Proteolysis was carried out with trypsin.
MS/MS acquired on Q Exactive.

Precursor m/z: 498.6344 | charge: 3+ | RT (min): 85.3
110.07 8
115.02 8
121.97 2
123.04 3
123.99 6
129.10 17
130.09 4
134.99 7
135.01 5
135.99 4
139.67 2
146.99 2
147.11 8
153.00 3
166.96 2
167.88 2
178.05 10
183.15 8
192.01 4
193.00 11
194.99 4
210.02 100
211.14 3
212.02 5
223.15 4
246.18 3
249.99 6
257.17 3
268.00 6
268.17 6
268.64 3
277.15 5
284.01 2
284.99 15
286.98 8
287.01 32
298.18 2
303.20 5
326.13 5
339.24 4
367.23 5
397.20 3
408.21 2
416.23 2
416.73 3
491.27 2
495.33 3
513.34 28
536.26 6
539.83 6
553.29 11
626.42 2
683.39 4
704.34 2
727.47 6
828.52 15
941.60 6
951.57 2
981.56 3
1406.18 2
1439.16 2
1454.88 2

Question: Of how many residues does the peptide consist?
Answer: Length: 14 residues.

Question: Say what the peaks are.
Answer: {"y1": 147.11, "y2": 246.18, "y3": 303.20, "y5": 513.34, "y5(2+)": 257.17, "y6": 626.42, "y7": 727.47, "y8": 828.52, "y9": 941.60, "y10(2+)": 539.83, "y13(2+)": 683.39, "b4": 416.23, "b5": 553.29, "b5(2+)": 277.15, "b9": 981.56, "b9(2+)": 491.27, "y1-H2O": 129.10, "y1-NH3": 130.09, "b2-NH3": 211.14, "b3-NH3": 268.17, "b5-NH3": 536.26, "b5-NH3(2+)": 268.64, "int GMH": 326.13, "int PIGV": 367.23, "Imm-H": 110.07}

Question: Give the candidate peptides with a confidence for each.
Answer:
1. KVGMHITTIPIGVK	confident, 99%

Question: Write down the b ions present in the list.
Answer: b4, b5 and b9.

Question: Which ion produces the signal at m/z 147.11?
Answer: m/z 147.11 is due to y1, that is, the last residue (K), charge 1+.